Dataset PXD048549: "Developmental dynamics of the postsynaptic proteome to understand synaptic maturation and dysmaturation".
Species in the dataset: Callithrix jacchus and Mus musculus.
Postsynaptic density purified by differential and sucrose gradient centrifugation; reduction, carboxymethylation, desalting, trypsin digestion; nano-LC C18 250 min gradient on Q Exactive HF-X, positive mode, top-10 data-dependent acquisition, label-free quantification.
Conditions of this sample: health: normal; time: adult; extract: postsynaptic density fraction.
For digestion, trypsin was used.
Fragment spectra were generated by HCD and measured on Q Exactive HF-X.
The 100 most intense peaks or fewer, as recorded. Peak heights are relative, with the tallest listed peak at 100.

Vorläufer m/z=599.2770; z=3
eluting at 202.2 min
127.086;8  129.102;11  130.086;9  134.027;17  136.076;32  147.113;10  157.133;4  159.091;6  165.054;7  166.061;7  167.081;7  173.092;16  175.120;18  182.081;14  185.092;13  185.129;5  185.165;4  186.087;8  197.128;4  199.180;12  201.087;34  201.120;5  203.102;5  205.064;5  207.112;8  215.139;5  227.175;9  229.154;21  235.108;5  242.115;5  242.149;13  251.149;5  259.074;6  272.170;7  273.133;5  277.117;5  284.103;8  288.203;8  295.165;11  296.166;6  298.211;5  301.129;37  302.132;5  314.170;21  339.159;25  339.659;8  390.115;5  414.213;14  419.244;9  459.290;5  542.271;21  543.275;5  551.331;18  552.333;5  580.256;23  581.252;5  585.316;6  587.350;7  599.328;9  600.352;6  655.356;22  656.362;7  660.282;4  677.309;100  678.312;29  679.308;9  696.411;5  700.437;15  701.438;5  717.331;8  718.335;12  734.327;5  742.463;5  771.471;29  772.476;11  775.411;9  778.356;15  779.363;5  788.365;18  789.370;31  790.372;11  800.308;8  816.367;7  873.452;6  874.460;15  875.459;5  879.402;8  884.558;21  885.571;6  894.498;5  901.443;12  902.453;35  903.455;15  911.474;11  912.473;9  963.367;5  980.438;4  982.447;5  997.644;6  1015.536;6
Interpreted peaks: 175.120 -> y1; 288.203 -> y2; 419.244 -> y3; 580.256 -> y4; 677.309 -> y5; 339.159 -> y5 2+; 778.356 -> y6; 879.402 -> y7; 301.129 -> b2; 414.213 -> b3; 542.271 -> b4; 655.356 -> b5; 816.367 -> b6; 660.282 -> y5-NH3; 273.133 -> a2; 390.115 -> int PC(+58.01)M; 136.076 -> Imm-Y; 302.132 -> b2 isotope; 339.659 -> y5 2+ isotope; 543.275 -> b4 isotope; 656.362 -> b5 isotope; 678.312 -> y5 isotope; 779.363 -> y6 isotope
Putative peptide: YHIQIC(+58.01)TTTPC(+58.01)MLR
Confidence in the match: almost certain
Intensity explained: 35% | Bond coverage: 12 of 13 | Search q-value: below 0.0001 | Neutral mass: 1794.809 Da